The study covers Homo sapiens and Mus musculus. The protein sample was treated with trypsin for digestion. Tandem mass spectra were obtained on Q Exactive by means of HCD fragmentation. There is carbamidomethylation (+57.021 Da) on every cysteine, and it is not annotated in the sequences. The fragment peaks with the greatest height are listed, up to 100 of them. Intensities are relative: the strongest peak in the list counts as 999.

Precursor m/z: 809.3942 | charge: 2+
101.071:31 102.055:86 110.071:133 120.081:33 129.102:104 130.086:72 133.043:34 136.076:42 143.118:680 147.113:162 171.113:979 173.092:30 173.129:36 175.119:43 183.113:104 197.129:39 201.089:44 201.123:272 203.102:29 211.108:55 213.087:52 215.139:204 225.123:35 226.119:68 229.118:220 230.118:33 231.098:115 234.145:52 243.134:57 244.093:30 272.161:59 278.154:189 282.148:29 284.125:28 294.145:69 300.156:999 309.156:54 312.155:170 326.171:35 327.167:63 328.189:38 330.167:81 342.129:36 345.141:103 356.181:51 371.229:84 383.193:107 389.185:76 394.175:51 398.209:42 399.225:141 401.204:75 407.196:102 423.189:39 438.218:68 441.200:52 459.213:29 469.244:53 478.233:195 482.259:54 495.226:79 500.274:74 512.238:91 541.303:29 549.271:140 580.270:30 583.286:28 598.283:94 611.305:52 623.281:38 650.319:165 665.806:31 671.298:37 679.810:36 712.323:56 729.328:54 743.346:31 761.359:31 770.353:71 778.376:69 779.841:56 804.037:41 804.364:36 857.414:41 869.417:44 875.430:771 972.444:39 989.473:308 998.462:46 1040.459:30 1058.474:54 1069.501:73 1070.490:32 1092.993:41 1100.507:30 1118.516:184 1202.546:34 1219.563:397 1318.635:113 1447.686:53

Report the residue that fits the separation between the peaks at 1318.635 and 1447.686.
The distance between the peaks is 129.051, which fits the residue mass of glutamate (E), 129.043.

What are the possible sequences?
AVEVTENPQTAAEMK [almost certain, 99%]

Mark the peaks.
- immonium Q, 101.07
- immonium E, 102.06
- y1-H2O, 129.10
- y1-NH3, 130.09
- a2, 143.12
- y1, 147.11
- b2, 171.11
- internal-TA, 173.09
- internal-VT-CO, 173.13
- internal-VT-H2O, 183.11
- internal-AE, 201.09
- internal-VT, 201.12
- internal-TE-CO, 203.10
- internal-VE-H2O, 211.11
- internal-TE-H2O, 213.09
- internal-PQ, 226.12
- internal-VE, 229.12
- internal-TE, 231.10
- internal-EN, 244.09
- a3, 272.16
- y2, 278.15
- b3-H2O, 282.15
- b3, 300.16
- internal-PQT-H2O, 309.16
- internal-EVT-H2O, 312.16
- internal-PQT, 327.17
- internal-VEV, 328.19
- internal-EVT, 330.17
- internal-TEN, 345.14
- a4, 371.23
- y3-H2O, 389.19
- b4, 399.23
- y3, 407.20
- y8²⁺, 438.22
- internal-PQTAA, 469.24
- y4, 478.23
- b5-H2O, 482.26
- b5, 500.27
- y5, 549.27
- internal-PQTAAE, 598.28
- b6-H2O, 611.31
- y6, 650.32
- y7, 778.38
- y8-H2O, 857.41
- y8, 875.43
- y9-NH3, 972.44
- y9, 989.47
- y10-H2O, 1100.51
- y10, 1118.52
- y11-NH3, 1202.55
- y11, 1219.56
- y12, 1318.64
- y13, 1447.69